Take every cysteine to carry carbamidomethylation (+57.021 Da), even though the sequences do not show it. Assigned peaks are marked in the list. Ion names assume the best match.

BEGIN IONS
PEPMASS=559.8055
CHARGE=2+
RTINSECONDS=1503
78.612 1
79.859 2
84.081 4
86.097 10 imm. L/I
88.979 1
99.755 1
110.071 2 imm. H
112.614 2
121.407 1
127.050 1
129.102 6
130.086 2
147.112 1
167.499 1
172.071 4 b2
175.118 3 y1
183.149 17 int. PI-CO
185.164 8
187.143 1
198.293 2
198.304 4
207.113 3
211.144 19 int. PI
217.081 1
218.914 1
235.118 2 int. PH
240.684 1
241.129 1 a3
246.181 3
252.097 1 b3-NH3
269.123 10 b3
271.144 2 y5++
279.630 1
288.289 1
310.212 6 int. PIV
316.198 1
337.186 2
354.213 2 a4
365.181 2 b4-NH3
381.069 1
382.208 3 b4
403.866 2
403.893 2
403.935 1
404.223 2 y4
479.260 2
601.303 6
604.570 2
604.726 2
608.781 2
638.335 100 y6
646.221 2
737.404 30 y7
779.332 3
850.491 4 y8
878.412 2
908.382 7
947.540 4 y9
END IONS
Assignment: GNPIVPHTAGR
Reliability: 99%
Precursor mass error: -2.5 ppm; Intensity explained: 72%; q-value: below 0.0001; Protein match: Putative 40s ribosomal protein S5 (G4V605); Organism: Schistosoma mansoni

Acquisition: Organism: Schistosoma mansoni. The sample: material: esophageal fragment of adult worm; time: adult, 45 days after mouse infection. For digestion, trypsin was used. Measured on Q Exactive HF.